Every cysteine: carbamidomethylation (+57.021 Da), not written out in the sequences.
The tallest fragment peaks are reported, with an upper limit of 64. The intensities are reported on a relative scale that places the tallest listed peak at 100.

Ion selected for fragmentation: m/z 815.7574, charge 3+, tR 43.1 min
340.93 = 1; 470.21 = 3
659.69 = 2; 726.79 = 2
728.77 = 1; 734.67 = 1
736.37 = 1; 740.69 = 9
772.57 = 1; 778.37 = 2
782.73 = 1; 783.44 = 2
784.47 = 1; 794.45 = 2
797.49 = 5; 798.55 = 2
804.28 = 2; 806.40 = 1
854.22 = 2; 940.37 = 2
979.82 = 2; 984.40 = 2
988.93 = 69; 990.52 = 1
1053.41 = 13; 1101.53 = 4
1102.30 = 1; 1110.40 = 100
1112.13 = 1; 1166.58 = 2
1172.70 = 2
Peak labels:
1110.40: y21++
988.93: y19++
1053.41: y20++
740.69: y21+++
470.21: b4
659.69: y19+++
854.22: y16++
940.37: y18++
778.37: y22+++
804.28: y7
Assignment: IINEPTAAAIAYGLDKADEGKER - 90%
Molecular formula: C106H173N29O37; Theoretical neutral mass: 2444.2547 Da; Bond coverage: 7 of 22; Observed mass: 2444.250 Da; Order not shown by the fragments: T6-A7, A8-K16, A17-R23

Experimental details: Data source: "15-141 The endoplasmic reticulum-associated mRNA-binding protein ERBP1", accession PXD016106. Organism of origin: Trypanosoma brucei. The sample: material: bloodstream-form cells, affinity-purified protein complexes; extract: tandem affinity purification eluate. The proteins had been digested by trypsin. The fragmentation method was CID, and the measurements were made on LTQ Orbitrap. Fragments were measured at unit resolution, so match them within 0.5 m/z.